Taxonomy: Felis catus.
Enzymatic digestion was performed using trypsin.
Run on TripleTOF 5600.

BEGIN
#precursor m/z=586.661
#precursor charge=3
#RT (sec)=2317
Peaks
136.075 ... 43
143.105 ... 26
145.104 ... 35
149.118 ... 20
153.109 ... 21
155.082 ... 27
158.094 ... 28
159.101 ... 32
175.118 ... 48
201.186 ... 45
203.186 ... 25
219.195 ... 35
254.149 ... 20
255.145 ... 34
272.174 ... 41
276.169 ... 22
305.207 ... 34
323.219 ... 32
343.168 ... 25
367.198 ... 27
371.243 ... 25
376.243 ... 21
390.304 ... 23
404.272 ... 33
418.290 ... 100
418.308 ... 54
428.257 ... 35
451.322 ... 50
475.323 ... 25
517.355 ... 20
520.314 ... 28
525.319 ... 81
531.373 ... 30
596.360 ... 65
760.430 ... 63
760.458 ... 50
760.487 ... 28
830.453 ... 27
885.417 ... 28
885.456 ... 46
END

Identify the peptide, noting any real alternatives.
[+304.2054]-ILNDLSSDAPGVPR, high

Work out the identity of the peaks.
418.290 b1, 525.319 y5, 596.360 y6, 760.458 b4, 175.118 y1, 885.456 y9, 272.174 y2, 428.257 y4, 255.145 y2-NH3, 531.373 b2, 158.094 y1-NH3, 155.082 int PG, 371.243 y3, 390.304 a1

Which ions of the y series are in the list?
y1, y2, y3, y4, y5, y6 and y9.

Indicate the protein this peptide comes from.
cAMP responsive element binding protein 1 (CREB1, A0ABI7YXJ8), residues 137 to 150.

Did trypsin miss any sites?
Missed sites: 0.